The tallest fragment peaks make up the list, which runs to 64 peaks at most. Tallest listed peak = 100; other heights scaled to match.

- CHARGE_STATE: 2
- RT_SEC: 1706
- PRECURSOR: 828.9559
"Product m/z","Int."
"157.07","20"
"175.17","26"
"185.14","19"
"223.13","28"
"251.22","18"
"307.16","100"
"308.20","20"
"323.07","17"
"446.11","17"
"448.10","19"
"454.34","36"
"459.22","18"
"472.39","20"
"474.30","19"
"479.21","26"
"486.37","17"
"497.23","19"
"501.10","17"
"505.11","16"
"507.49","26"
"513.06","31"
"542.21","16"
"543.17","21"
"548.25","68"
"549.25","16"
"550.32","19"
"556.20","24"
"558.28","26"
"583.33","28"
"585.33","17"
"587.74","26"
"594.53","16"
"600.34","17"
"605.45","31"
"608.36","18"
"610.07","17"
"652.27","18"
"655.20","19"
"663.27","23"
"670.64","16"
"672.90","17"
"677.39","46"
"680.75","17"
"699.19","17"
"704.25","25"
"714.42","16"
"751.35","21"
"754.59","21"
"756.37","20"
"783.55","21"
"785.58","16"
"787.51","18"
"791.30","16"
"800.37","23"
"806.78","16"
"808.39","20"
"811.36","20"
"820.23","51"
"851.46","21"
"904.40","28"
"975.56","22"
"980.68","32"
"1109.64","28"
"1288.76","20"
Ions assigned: 175.17 y1 +R; 548.25 y4 +PYI; 677.39 y5 +E; 1288.76 y11; 851.46 b8; 980.68 b9 +E; 1109.64 b10 +E; 157.07 y1-H2O; 185.14 a2; 820.23 precursor-H2O++; 549.25 y4 iso1
Leading candidate: VIRNGTPLEEPYIR
Match probability: 90%
Calculated monoisotopic mass: 1655.8995 Da
Mass error: -1.4 ppm
Protein: Signal peptidase I (Ccel_2462, B8I626)
Protein positions: 125-138
Organism: Ruminiclostridium cellulolyticum
Measured neutral mass: 1655.897 Da

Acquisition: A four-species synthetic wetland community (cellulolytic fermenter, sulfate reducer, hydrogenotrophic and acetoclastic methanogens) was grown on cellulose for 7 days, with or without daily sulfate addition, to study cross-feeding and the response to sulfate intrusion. Conditions of this sample: organism: Ruminiclostridium cellulolyticum + Desulfovibrio vulgaris + Methanospirillum hungatei + Methanosaeta concilii; strain: H10 + Hildenborough + JF-1 + GP6; material: cells (quad-culture cell pellet); medium: modified VM medium with 10 g/L cellulose. Digestion was done with trypsin. Precursors were fragmented using HCD; instrument: LTQ Orbitrap Elite. Fragment m/z values are accurate only to about 0.5.